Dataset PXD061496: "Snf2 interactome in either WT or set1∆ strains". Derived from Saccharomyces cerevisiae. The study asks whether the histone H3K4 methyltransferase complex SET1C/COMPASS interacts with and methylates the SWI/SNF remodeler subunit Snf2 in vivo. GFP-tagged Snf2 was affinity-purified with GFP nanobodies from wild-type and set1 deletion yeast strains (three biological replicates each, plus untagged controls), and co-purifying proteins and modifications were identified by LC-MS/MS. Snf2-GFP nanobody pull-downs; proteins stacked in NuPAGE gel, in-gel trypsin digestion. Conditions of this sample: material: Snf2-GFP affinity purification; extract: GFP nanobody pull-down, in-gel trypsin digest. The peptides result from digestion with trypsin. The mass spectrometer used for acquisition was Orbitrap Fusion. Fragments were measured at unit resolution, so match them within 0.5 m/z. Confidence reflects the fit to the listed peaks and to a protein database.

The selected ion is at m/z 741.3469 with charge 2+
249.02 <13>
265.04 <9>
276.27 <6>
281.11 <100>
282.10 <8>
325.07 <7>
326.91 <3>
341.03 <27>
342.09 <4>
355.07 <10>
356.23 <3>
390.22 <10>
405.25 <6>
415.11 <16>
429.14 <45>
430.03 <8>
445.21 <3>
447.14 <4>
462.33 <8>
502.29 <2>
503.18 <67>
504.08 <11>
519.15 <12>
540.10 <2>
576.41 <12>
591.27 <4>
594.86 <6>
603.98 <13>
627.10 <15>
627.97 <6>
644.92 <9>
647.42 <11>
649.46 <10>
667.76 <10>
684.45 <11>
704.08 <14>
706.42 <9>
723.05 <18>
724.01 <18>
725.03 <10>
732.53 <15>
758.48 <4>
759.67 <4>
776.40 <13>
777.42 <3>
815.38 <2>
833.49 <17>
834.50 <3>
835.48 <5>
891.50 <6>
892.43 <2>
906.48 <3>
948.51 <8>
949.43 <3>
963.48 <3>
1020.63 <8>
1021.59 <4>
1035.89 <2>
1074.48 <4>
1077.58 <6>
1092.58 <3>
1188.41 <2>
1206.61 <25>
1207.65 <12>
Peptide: FKE[Carbamidomethyl]EDEKESQR
Reliability: 45%
Other contenders: FKEE[Carbamidomethyl]DEKESQR (prob. 20%)
Peak assignments, assuming the first: 276.27 is b2 | 390.22 is y3 | 445.21 is b3-NH3 | 462.33 is b3 | 519.15 is y4 | 591.27 is b4 | 603.98 is y9^2+ | 647.42 is y5 | 667.76 is y10^2+ | 706.42 is b5 | 732.53 is p-H2O^2+ | 758.48 is y6-H2O | 776.40 is y6 | 777.42 is y6 isotope | 835.48 is b6 | 891.50 is y7 | 892.43 is y7 isotope | 963.48 is b7 | 1020.63 is y8 | 1021.59 is y8 isotope | 1074.48 is b8-H2O | 1092.58 is b8 | 1188.41 is y9-H2O | 1206.61 is y9 | 1207.65 is y9 isotope